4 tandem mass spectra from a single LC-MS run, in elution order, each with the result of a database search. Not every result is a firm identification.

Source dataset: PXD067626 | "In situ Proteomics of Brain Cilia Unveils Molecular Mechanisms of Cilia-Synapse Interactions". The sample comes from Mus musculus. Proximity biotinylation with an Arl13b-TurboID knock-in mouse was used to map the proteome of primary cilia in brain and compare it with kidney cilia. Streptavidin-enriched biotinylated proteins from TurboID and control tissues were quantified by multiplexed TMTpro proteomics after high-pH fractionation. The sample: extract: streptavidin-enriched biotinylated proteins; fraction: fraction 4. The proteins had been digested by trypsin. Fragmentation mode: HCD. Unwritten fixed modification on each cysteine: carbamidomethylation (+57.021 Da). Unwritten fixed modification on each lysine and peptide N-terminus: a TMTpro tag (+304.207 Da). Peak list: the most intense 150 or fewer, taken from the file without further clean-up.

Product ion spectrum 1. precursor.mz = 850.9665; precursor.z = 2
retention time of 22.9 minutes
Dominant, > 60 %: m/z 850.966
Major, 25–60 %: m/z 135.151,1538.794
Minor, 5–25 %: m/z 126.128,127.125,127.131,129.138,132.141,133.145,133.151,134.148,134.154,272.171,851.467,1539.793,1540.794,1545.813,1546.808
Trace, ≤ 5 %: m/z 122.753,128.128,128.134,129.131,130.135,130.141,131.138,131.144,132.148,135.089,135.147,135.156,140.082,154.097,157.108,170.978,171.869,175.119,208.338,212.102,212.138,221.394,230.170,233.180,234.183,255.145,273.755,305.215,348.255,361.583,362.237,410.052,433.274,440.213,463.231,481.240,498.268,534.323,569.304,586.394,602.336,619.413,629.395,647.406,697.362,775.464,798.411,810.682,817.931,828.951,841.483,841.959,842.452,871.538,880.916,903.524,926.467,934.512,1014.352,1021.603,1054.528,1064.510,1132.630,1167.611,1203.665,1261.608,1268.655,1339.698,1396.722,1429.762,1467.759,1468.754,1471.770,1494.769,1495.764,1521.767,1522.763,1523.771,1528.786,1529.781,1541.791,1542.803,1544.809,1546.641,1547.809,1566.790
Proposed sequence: GATLQQTQAPEPR
Probability: 0.75
Other possibilities: something unlisted [0.25]
Peak identities:
* 126.128 = reporter
* 127.125 = reporter
* 127.131 = reporter
* 128.128 = reporter
* 128.134 = reporter
* 129.131 = reporter
* 129.138 = reporter
* 130.135 = reporter
* 130.141 = reporter
* 131.138 = reporter
* 131.144 = reporter
* 132.141 = reporter
* 132.148 = reporter
* 133.145 = reporter
* 133.151 = reporter
* 134.148 = reporter
* 134.154 = reporter
* 135.147 = reporter
* 135.151 = reporter
* 135.156 = reporter
* 157.108 = y1-18
* 175.119 = y1
* 255.145 = y2-17
* 272.171 = y2
* 305.215 = tag ion
* 362.237 = b1
* 433.274 = b2
* 481.240 = y4-17
* 498.268 = y4
* 534.323 = b3
* 569.304 = y5
* 619.413 = a4
* 629.395 = b4-18
* 647.406 = b4
* 697.362 = y6
* 775.464 = b5
* 798.411 = y7
* 841.959 = precursor-18^2+
* 850.966 = precursor^2+
* 851.467 = precursor^2+ iso1
* 903.524 = b6
* 926.467 = y8
* 1054.528 = y9
* 1132.630 = b8
* 1167.611 = y10
* 1203.665 = b9
* 1268.655 = y11
* 1339.698 = y12
* 1429.762 = b11

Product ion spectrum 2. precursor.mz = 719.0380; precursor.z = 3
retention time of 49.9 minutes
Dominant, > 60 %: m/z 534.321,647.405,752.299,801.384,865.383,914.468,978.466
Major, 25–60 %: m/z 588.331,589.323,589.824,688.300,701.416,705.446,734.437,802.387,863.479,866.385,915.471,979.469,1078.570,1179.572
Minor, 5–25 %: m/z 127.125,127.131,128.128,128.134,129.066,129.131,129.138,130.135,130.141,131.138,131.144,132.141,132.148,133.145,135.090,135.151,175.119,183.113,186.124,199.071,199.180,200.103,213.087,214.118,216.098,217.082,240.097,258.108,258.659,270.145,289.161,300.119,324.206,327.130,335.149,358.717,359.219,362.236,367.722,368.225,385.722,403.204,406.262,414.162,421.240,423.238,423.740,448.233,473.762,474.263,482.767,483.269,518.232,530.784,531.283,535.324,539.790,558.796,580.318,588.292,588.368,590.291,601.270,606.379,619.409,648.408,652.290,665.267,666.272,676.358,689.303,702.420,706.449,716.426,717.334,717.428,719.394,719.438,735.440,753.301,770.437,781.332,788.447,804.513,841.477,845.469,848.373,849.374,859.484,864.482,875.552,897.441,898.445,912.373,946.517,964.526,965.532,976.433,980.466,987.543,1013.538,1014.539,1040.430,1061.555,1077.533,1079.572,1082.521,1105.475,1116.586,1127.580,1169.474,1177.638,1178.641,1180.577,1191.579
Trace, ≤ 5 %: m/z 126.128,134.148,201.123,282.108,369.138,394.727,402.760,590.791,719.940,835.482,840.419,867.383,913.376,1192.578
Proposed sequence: TQISETNVILSM[Oxidation]DNNR
Probability: 0.99
Peak identities:
* 126.128 = reporter
* 127.125 = reporter
* 127.131 = reporter
* 128.128 = reporter
* 128.134 = reporter
* 129.131 = reporter
* 129.138 = reporter
* 130.135 = reporter
* 130.141 = reporter
* 131.138 = reporter
* 131.144 = reporter
* 132.141 = reporter
* 132.148 = reporter
* 133.145 = reporter
* 134.148 = reporter
* 135.151 = reporter
* 175.119 = y1
* 183.113 = internal-IS-18
* 186.124 = internal-NV-28
* 199.071 = internal-SE-18
* 201.123 = internal-IS
* 214.118 = internal-NV
* 216.098 = internal-TN
* 217.082 = internal-SE
* 289.161 = y2
* 403.204 = y3
* 406.262 = b1
* 518.232 = y4
* 534.321 = b2
* 535.324 = b2 iso1
* 601.270 = y5-64
* 619.409 = a3
* 647.405 = b3
* 648.408 = b3 iso1
* 665.267 = y5
* 666.272 = y5 iso1
* 688.300 = y6-64
* 689.303 = y6-64 iso1
* 716.426 = b4-18
* 717.428 = b4-18 iso1
* 734.437 = b4
* 735.440 = b4 iso1
* 752.299 = y6
* 753.301 = y6 iso1
* 801.384 = y7-64
* 802.387 = y7-64 iso1
* 835.482 = a5
* 845.469 = b5-18
* 863.479 = b5
* 864.482 = b5 iso1
* 865.383 = y7
* 866.385 = y7 iso1
* 867.383 = y7 iso2
* 914.468 = y8-64
* 915.471 = y8-64 iso1
* 946.517 = b6-18
* 964.526 = b6
* 965.532 = b6 iso1
* 978.466 = y8
* 979.469 = y8 iso1
* 980.466 = y8 iso2
* 1013.538 = y9-64
* 1014.539 = y9-64 iso1
* 1077.533 = y9
* 1078.570 = b7
* 1079.572 = b7 iso1
* 1127.580 = y10-64
* 1177.638 = b8
* 1178.641 = b8 iso1
* 1191.579 = y10
* 1192.578 = y10 iso1

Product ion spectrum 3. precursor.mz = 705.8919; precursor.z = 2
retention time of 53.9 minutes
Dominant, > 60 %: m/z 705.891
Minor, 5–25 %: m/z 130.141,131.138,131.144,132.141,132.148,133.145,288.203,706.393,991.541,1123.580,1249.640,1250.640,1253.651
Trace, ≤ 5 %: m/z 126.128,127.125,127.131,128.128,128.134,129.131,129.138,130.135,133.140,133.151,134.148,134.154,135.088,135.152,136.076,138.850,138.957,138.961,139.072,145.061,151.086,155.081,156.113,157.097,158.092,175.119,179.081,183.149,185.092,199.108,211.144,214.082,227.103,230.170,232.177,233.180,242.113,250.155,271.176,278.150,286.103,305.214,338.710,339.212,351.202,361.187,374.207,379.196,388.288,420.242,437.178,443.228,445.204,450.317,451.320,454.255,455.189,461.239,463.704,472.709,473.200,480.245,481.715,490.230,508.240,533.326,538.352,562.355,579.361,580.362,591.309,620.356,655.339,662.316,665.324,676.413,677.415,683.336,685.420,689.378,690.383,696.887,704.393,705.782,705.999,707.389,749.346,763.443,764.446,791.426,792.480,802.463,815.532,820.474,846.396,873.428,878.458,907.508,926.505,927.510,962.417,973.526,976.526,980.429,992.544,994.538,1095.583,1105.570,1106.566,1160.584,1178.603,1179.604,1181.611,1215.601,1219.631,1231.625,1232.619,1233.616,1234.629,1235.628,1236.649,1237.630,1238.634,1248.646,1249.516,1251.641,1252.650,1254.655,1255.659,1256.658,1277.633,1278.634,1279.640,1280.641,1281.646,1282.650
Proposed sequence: DLSSISSEIR
Probability: 0.99
Peak identities:
* 126.128 = reporter
* 127.125 = reporter
* 127.131 = reporter
* 128.128 = reporter
* 128.134 = reporter
* 129.131 = reporter
* 129.138 = reporter
* 130.135 = reporter
* 130.141 = reporter
* 131.138 = reporter
* 131.144 = reporter
* 132.141 = reporter
* 132.148 = reporter
* 133.140 = reporter
* 133.145 = reporter
* 133.151 = reporter
* 134.148 = reporter
* 134.154 = reporter
* 135.152 = reporter
* 158.092 = y1-17
* 175.119 = y1
* 271.176 = y2-17
* 288.203 = y2
* 305.214 = tag ion
* 420.242 = b1
* 533.326 = b2
* 591.309 = y5
* 620.356 = b3
* 689.378 = b4-18
* 690.383 = b4-18 iso1
* 696.887 = precursor-18^2+
* 705.891 = precursor^2+
* 706.393 = precursor^2+ iso1
* 791.426 = y7
* 792.480 = a5
* 802.463 = b5-18
* 820.474 = b5
* 878.458 = y8
* 907.508 = b6
* 973.526 = y9-18
* 976.526 = b7-18
* 991.541 = y9
* 992.544 = y9 iso1
* 994.538 = b7
* 1095.583 = a8
* 1105.570 = b8-18
* 1106.566 = b8-18 iso1
* 1123.580 = b8

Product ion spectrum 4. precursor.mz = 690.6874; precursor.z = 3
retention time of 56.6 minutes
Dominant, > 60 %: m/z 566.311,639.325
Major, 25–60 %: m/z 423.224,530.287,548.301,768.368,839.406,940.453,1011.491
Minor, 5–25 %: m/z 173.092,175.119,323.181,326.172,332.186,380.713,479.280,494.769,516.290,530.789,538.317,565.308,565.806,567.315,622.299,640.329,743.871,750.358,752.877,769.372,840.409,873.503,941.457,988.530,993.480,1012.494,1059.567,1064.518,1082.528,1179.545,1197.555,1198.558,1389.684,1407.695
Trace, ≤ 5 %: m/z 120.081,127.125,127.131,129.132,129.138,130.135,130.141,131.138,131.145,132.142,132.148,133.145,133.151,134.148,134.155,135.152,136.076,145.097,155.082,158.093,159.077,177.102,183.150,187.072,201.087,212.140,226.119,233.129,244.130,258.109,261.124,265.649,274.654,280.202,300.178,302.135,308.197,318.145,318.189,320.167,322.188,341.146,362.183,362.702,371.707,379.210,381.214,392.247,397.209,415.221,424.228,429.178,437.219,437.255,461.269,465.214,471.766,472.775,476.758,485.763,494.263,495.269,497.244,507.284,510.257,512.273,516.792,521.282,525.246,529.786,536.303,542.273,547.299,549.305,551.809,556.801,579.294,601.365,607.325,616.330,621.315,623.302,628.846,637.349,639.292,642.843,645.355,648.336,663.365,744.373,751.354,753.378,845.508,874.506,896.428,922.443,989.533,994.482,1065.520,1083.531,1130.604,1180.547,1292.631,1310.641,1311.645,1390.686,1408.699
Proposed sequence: SSSPPIDAATAEPYGFR
Probability: 0.99
Peak identities:
* 120.081 = immonium F
* 127.125 = reporter
* 127.131 = reporter
* 129.132 = reporter
* 129.138 = reporter
* 130.135 = reporter
* 130.141 = reporter
* 131.138 = reporter
* 131.145 = reporter
* 132.142 = reporter
* 132.148 = reporter
* 133.145 = reporter
* 133.151 = reporter
* 134.148 = reporter
* 134.155 = reporter
* 135.152 = reporter
* 136.076 = immonium Y
* 145.097 = internal-AT-28
* 155.082 = internal-AT-18
* 158.093 = y1-17
* 159.077 = internal-DA-28
* 173.092 = internal-AT
* 175.119 = y1
* 187.072 = internal-DA
* 201.087 = internal-AE
* 226.119 = internal-AAT-18
* 233.129 = internal-PY-28
* 244.130 = internal-AAT
* 258.109 = internal-DAA
* 261.124 = internal-PY
* 302.135 = internal-TAE
* 308.197 = internal-PPI
* 318.145 = internal-PYG
* 320.167 = y5^2+
* 322.188 = y2
* 326.172 = internal-PID
* 362.183 = y3-17
* 379.210 = y3
* 392.247 = b1
* 397.209 = internal-PIDA
* 423.224 = internal-PPID
* 424.228 = internal-PPID iso1
* 461.269 = b2-18
* 465.214 = internal-PYGF
* 479.280 = b2
* 494.263 = internal-PPIDA
* 495.269 = internal-PPIDA iso1
* 497.244 = y9-18^2+
* 525.246 = y4-17
* 538.317 = a3
* 542.273 = y4
* 548.301 = b3-18
* 549.305 = b3-18 iso1
* 566.311 = b3
* 567.315 = b3 iso1
* 622.299 = y5-17
* 623.302 = y5-17 iso1
* 639.325 = y5
* 640.329 = y5 iso1
* 645.355 = b4-18
* 663.365 = b4
* 743.871 = y14-18^2+
* 744.373 = y14-18^2+ iso1
* 750.358 = y6-18
* 752.877 = y14^2+
* 753.378 = y14^2+ iso1
* 768.368 = y6
* 769.372 = y6 iso1
* 839.406 = y7
* 840.409 = y7 iso1
* 845.508 = a6
* 873.503 = b6
* 874.506 = b6 iso1
* 922.443 = y8-18
* 940.453 = y8
* 941.457 = y8 iso1
* 988.530 = b7
* 989.533 = b7 iso1
* 993.480 = y9-18
* 994.482 = y9-18 iso1
* 1011.491 = y9
* 1012.494 = y9 iso1
* 1059.567 = b8
* 1064.518 = y10-18
* 1065.520 = y10-18 iso1
* 1082.528 = y10
* 1083.531 = y10 iso1
* 1130.604 = b9
* 1179.545 = y11-18
* 1180.547 = y11-18 iso1
* 1197.555 = y11
* 1198.558 = y11 iso1
* 1292.631 = y12-18
* 1310.641 = y12
* 1311.645 = y12 iso1
* 1389.684 = y13-18
* 1390.686 = y13-18 iso1
* 1407.695 = y13
* 1408.699 = y13 iso1